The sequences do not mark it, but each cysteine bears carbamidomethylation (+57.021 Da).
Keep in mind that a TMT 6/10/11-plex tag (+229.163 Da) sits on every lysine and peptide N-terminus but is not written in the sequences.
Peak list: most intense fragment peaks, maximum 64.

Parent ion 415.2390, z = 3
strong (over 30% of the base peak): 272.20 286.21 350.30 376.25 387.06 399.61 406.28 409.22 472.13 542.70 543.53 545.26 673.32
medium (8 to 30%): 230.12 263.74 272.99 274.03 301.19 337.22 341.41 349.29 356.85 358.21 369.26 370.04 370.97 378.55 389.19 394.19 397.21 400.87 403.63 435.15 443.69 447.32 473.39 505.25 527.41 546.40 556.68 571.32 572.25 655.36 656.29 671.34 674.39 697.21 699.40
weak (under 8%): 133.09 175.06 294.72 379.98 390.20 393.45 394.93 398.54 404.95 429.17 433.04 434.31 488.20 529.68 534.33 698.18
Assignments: [(175.06, "y1"), (389.19, "y3"), (488.20, "y4"), (545.26, "y5"), (673.32, "y6"), (337.22, "y6^2"), (387.06, "y7^2"), (443.69, "y8^2"), (358.21, "b1"), (472.13, "b2"), (571.32, "b3"), (699.40, "b4"), (350.30, "b4^2"), (409.22, "p-18^3"), (546.40, "y5 13C"), (572.25, "b3 13C"), (674.39, "y6 13C")]
Hits:
- QNVQGVDVR (0.99)
PTMs: only the fixed ones | Calculated monoisotopic mass: 1242.6883 Da | Mass error: +5.5 ppm | Bonds covered: 7 of 8 | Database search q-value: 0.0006 | Species: Escherichia coli | Precursor neutral mass: 1242.695 Da

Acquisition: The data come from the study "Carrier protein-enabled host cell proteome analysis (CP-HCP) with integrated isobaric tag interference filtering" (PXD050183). Species of origin: Escherichia coli. Sample details: strain: DH5-alpha; material: cell lysate digest; medium: LB broth. The digesting enzyme was trypsin. Acquisition: CID on Orbitrap Fusion. MS2 resolution: low (0.5 m/z tolerance).